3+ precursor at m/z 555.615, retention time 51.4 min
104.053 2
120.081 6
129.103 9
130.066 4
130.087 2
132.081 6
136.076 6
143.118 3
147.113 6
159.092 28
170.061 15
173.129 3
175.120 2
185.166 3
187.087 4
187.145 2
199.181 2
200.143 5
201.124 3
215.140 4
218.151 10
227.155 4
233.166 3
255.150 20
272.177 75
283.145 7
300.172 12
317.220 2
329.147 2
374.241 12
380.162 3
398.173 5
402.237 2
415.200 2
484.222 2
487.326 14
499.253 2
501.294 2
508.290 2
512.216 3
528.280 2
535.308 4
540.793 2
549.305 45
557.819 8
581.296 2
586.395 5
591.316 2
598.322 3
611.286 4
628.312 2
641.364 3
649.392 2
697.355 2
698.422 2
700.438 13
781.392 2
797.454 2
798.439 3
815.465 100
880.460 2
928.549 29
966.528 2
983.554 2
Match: KGGPELDLSEMYAVR
Conf.: 0.60
Not ruled out: none of these - 0.40
Precursor neutral mass: 1663.823 Da
Identified fragments: immonium M = 104.05 | immonium Y = 136.08 | y1 = 175.12 | y4 = 508.29 | b7 = 697.36

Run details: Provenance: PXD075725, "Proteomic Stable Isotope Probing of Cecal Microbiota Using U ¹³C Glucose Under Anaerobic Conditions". Recorded for this sample: organism: mouse cecal microbiota; treatment: 100% U-13C glucose labelling; medium: deoxygenated M9 medium with 0.3 g/L sodium thioglycolate; setting: anaerobic incubation. Proteolysis: trypsin. Note that the data were acquired on Orbitrap Fusion Lumos with HCD fragmentation.